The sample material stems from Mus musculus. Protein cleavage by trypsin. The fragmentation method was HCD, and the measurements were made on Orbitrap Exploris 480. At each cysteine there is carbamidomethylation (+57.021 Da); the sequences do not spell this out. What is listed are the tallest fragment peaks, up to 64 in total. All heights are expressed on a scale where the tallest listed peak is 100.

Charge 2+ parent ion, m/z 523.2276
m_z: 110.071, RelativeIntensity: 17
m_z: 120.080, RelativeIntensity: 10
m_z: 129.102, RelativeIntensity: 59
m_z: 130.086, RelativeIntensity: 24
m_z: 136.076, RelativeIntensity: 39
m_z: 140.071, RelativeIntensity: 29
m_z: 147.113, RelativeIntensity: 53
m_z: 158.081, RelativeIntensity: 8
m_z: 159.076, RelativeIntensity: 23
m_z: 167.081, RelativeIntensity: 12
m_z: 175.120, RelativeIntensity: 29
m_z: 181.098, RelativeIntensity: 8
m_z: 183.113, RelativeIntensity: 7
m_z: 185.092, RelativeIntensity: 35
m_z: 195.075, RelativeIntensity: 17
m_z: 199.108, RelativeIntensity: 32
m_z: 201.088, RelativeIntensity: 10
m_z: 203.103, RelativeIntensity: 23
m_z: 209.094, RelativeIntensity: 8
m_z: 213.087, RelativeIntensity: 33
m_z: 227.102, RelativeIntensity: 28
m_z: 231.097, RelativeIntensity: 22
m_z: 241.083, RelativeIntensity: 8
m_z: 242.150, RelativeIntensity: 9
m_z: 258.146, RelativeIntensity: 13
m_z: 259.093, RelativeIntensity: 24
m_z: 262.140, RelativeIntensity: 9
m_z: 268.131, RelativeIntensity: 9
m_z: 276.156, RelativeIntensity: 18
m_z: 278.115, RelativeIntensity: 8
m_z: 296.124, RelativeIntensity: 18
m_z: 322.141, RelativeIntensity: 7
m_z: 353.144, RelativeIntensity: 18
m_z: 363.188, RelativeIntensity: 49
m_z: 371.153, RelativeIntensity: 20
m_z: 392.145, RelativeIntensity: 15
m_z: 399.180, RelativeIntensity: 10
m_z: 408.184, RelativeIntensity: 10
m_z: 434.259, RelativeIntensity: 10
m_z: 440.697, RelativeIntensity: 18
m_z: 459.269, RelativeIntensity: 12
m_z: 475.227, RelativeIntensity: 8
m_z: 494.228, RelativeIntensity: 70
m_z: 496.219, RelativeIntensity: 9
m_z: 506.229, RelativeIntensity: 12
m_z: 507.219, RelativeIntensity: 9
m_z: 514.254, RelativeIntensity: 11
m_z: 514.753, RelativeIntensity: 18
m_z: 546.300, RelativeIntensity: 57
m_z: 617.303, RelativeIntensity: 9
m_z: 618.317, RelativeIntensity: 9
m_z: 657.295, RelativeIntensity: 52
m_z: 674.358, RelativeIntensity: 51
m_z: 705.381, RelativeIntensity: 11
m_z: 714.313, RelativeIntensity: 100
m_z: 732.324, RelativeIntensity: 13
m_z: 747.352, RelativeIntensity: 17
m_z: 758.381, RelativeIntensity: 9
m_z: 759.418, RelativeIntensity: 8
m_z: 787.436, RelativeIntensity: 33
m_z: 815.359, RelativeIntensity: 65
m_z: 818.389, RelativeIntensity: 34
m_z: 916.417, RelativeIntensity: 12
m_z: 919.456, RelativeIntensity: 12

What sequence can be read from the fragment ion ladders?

At charge 2+, a precursor m/z of 523.2276 gives a neutral mass of 1044.441 Da.

y series (read from the C-terminus; start 19.018, water plus a proton):
y1 147.113: +128.095 = K
y2 276.156: +129.043 = E
y3 363.188: +87.032 = S
y4 494.228: +131.040 = M
y5 657.295: +163.067 = Y
y6 714.313: +57.018 = G
y7 815.359: +101.046 = T
y8 916.417: +101.058 = T
Last y -> MH+ (whole peptide): 129.03 = E

ETTGYMSEK matches; calculated mass 1044.443 Da.

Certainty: near certain
Interpreted peaks: y1-H2O (129.102), y1-NH3 (130.086), immonium Y (136.076), y1 (147.113), internal TG (159.076), a2 (203.103), b2-H2O (213.087), b2 (231.097), y2-H2O (258.146), y2 (276.156), internal TGY (322.141), y3 (363.188), b4-H2O (371.153), y7-H2O^2+ (399.180), y7^2+ (408.184), y4 (494.228), y5 (657.295), y6 (714.313), y7 (815.359), y8 (916.417)